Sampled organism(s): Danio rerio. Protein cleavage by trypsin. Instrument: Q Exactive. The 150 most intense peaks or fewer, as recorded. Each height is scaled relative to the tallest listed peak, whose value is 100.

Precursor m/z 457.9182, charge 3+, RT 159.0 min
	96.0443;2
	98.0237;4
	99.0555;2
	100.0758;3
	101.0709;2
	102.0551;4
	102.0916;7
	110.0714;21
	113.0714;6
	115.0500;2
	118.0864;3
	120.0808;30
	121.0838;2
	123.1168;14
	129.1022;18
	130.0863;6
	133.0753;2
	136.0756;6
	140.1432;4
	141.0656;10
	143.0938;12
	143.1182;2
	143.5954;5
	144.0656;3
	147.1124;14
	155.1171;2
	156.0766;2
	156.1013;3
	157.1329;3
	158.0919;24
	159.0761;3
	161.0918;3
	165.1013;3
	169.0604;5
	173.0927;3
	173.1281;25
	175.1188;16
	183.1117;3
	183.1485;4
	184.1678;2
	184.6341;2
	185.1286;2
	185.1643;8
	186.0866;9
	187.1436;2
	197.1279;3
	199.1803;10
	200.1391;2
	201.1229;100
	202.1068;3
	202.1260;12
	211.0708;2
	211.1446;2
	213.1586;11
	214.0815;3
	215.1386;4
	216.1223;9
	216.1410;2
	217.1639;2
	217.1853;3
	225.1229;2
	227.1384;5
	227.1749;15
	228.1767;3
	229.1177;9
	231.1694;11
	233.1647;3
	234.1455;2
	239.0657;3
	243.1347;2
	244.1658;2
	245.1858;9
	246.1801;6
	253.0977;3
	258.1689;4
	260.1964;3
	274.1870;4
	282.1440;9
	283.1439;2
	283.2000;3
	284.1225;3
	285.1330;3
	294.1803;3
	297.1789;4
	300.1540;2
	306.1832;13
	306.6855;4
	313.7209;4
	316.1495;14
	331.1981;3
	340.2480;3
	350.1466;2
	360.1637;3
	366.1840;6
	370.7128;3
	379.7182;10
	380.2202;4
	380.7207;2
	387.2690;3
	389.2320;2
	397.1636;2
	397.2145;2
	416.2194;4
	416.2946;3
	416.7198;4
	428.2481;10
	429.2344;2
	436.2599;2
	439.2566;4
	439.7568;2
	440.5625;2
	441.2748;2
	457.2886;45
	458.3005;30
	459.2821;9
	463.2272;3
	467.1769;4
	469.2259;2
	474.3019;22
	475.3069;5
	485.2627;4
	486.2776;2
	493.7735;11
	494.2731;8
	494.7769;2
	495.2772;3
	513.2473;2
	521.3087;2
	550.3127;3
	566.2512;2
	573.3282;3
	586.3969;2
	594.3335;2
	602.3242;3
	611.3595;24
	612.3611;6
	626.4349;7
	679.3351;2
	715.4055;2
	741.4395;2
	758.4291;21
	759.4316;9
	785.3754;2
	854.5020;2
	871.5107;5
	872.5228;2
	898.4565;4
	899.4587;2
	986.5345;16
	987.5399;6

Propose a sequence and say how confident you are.
NASIDIFHSIVR
Match confidence: 0.99

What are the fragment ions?
120.0808 Imm-F
158.0919 a2
611.3595 y5
474.3019 y4
110.0714 Imm-H
758.4291 y6
986.5345 y8
175.1188 y1
316.1495 internal SID
306.1832 y5(2+)
493.7735 y8(2+)
379.7182 y6(2+)
759.4316 y6 M+1
186.0866 b2
494.2731 y8(2+) M+1
987.5399 y8 M+1
612.3611 y5 M+1
475.3069 y4 M+1
871.5107 y7
169.0604 b2-NH3
380.2202 y6(2+) M+1
297.1789 y5-H2O(2+)
485.2627 y8-NH3(2+)
306.6855 y5(2+) M+1
274.1870 y2
370.7128 y6-H2O(2+)
387.2690 y3
550.3127 y9(2+)
594.3335 y5-NH3
436.2599 y7(2+)
429.2344 internal SIDI
513.2473 internal DIFH
494.7769 y8(2+) M+2
121.0838 Imm-F M+1
380.7207 y6(2+) M+2

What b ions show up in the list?
b2.